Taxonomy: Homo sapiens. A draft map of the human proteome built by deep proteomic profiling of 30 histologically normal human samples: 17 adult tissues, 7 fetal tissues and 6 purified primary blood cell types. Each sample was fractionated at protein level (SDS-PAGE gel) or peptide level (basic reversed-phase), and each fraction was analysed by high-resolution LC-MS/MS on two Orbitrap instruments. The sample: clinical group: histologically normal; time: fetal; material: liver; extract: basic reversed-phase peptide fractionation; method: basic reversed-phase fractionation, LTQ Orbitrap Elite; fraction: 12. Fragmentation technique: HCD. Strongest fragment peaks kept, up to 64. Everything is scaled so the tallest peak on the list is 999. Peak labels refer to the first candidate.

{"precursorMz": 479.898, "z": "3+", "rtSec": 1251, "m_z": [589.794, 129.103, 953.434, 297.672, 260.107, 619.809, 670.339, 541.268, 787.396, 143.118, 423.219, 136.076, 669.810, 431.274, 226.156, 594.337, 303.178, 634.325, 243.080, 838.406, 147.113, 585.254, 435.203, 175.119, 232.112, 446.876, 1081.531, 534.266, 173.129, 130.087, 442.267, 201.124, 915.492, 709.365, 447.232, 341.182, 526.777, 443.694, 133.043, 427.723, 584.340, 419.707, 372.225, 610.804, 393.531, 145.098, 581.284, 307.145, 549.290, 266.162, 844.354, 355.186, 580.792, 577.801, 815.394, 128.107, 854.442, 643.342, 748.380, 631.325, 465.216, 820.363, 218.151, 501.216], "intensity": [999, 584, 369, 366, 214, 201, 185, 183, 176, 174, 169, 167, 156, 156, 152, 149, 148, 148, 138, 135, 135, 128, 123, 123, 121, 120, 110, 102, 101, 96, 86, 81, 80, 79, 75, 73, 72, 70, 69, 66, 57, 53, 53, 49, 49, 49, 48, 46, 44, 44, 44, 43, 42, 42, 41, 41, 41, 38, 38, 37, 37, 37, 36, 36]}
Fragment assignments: 175.119 (y1 +R), 303.178 (y2 +Q), 431.274 (y3 +K), 594.337 (y4 +Y), 297.672 (y4^2+), 709.365 (y5 +D), 355.186 (y5^2+), 838.406 (y6 +E), 419.707 (y6^2+), 953.434 (y7 +D), 1081.531 (y8 +K), 541.268 (y8^2+), 589.794 (y9^2+ +P), 393.531 (y9^3+), 669.810 (y10^2+ +C[Carbamidomethyl]), 446.876 (y10^3+), 260.107 (b2 +VC[Carbamidomethyl]), 844.354 (b7), 580.792 (y9-H2O^2+), 581.284 (y9-NH3^2+), 232.112 (a2), 226.156 (int(PK)), 341.182 (int(PKD)), 501.216 (int(C[Carbamidomethyl]PKD)), 585.254 (int(PKDED)), 133.043 (imm C(cam)), 136.076 (imm Y)
Peptide candidates:
1) VC[Carbamidomethyl]PKDEDYKQR (prob. 99%)
Share of listed intensity explained: 55% | Cleavages seen: 10 of 10 | Source protein: Heterogeneous nuclear ribonucleoprotein U (HNRNPU, Q00839) | Position in protein: 606-616 | Neutral mass: 1436.672 Da